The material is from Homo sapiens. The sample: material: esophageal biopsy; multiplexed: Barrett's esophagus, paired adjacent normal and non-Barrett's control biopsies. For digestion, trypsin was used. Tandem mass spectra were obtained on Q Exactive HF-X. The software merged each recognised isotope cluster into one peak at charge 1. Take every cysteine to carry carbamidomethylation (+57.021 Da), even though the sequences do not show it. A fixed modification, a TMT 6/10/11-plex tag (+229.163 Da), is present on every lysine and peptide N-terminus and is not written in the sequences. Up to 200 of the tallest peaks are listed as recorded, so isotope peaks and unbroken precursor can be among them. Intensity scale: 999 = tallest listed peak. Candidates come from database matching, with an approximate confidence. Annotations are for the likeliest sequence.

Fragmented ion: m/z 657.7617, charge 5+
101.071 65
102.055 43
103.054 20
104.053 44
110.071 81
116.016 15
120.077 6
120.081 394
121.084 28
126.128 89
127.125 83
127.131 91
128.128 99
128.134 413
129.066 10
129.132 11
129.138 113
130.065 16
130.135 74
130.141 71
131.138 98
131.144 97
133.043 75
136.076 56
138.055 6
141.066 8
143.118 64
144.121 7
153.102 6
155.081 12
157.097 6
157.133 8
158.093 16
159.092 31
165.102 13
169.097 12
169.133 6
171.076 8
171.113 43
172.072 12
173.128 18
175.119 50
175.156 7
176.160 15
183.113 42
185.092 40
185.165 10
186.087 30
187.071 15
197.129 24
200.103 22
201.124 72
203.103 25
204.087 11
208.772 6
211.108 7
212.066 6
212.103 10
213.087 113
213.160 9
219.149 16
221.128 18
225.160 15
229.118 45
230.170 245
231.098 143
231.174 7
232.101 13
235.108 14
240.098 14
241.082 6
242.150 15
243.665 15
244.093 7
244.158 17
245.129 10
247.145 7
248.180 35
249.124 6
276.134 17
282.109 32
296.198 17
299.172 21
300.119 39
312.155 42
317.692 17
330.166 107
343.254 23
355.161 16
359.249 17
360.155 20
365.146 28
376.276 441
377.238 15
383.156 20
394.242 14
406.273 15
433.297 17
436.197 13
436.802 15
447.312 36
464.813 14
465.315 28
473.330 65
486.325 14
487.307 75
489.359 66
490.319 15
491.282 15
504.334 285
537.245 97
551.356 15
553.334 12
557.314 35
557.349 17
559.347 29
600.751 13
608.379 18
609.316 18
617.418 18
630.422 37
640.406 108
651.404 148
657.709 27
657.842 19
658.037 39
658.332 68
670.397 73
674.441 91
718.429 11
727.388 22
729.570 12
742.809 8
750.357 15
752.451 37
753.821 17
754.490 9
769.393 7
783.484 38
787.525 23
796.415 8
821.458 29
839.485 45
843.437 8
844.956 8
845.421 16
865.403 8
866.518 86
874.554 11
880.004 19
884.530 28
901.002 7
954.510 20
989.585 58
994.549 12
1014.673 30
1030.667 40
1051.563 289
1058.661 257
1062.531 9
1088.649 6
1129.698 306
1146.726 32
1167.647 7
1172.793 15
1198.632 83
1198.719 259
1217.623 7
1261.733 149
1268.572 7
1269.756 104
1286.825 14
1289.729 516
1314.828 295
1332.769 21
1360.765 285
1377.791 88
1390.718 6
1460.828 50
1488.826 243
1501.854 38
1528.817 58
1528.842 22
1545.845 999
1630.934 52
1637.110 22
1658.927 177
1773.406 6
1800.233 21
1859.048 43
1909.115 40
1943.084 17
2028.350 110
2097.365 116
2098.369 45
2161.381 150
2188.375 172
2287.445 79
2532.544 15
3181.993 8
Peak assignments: {"376.276": "y1 +K", "504.334": "y2 +Q", "651.404": "y3 +F", "752.451": "y4 +T", "839.485": "y5 +S", "954.510": "y6 +D", "1051.563": "y7 +P", "1198.632": "y8 +F", "436.802": "b4²⁺", "465.315": "b5²⁺ +G", "1058.661": "b6 +E", "1129.698": "b7 +A", "1289.729": "b8 +C", "1360.765": "b9 +A", "1488.826": "b10 +Q", "1545.845": "b11 +G", "1658.927": "b12 +L", "1859.048": "b14 +VT", "994.549": "b15²⁺ +E", "359.249": "y1-NH3", "486.325": "y2-H2O", "487.307": "y2-NH3", "244.158": "y2-NH3²⁺", "317.692": "y3-NH3²⁺", "1528.817": "b11-NH3", "1030.667": "a6", "1261.733": "a8", "1332.769": "a9", "1460.828": "a10", "1630.934": "a12", "129.066": "AG internal", "143.118": "GL-CO internal", "158.093": "QG-CO internal", "171.113": "GL internal", "173.128": "VT-CO internal", "183.113": "VT-H2O internal", "185.092": "PD-CO internal", "185.165": "LV-CO internal", "186.087": "QG internal", "187.071": "GE internal", "200.103": "AQ internal", "201.124": "VT internal", "203.103": "TE-CO internal", "211.108": "EV-H2O internal", "213.087": "PD internal", "213.160": "LV internal", "219.149": "VF-CO internal", "221.128": "TF-CO internal", "229.118": "EV internal", "231.098": "TE internal", "245.129": "FP internal", "247.145": "VF internal", "249.124": "TF internal", "276.134": "FQ internal", "282.109": "PDS-H2O internal", "299.172": "QGL internal", "300.119": "PDS internal", "312.155": "VTE-H2O internal", "330.166": "VTE internal", "360.155": "FPD internal", "101.071": "imm Q", "102.055": "imm E", "120.081": "imm F", "133.043": "imm C(cam)", "230.170": "tag ion", "126.128": "reporter", "127.125": "reporter", "127.131": "reporter", "128.128": "reporter", "128.134": "reporter", "129.132": "reporter", "129.138": "reporter", "130.135": "reporter", "130.141": "reporter", "131.138": "reporter", "131.144": "reporter", "121.084": "imm F 13C", "144.121": "GL-CO internal 13C", "231.174": "tag ion 13C", "232.101": "TE internal 13C"}
Likeliest peptide: KLTAGEACAQGLVTEVFPDSTFQK (very strong)
Mods: only the fixed ones; Theoretical neutral mass: 3283.7731 Da; Precursor error: -0.3 ppm; Intensity explained: 67%; Species: Homo sapiens; Order not fixed by the main ion series: K1-A4, V13-T14